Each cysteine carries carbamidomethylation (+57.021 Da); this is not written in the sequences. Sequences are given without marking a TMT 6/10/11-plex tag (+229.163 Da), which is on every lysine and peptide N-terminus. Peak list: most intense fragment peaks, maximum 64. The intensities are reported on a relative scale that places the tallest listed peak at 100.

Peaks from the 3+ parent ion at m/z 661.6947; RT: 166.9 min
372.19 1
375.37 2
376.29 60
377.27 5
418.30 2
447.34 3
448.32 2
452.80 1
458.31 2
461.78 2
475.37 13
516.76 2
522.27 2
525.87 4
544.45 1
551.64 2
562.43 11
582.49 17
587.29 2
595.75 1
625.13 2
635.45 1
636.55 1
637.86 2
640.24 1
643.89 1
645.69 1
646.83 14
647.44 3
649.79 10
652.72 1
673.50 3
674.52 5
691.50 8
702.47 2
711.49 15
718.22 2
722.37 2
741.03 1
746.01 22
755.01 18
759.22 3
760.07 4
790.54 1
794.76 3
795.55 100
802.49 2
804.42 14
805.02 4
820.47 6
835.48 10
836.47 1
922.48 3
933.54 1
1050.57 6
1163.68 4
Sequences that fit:
1. YEEALSQLEESVK (99%)
Molecular formula: C82[13C]8H145N17[15N]2O30
Precursor mass error: +0.4 ppm
Matched intensity: 84%
Bonds covered: 9 of 12
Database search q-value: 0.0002
Protein's organism: Homo sapiens
Measured neutral mass: 1982.062 Da
Order not fixed by the main ion series: Y1-A4
Fragment annotation: 376.29 y1, 475.37 y2, 562.43 y3, 691.50 y4, 820.47 y5, 933.54 y6, 722.37 b4, 835.48 b5, 418.30 b5(2+), 922.48 b6, 1050.57 b7, 525.87 b7(2+), 1163.68 b8, 582.49 b8(2+), 646.83 b9(2+), 711.49 b10(2+), 755.01 b11(2+), 804.42 b12(2+), 673.50 y4-18, 674.52 y4-17, 802.49 y5-18, 516.76 b7-18(2+), 746.01 b11-18(2+), 795.55 b12-18(2+), 377.27 y1 M+1, 836.47 b5 M+1

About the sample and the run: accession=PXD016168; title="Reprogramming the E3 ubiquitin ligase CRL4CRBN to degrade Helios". Organism(s): Homo sapiens. Proteins were cut into peptides with trypsin. Mass spectrometer Orbitrap Fusion Lumos, fragmentation CID. Expect fragment mass errors of up to 0.5 m/z.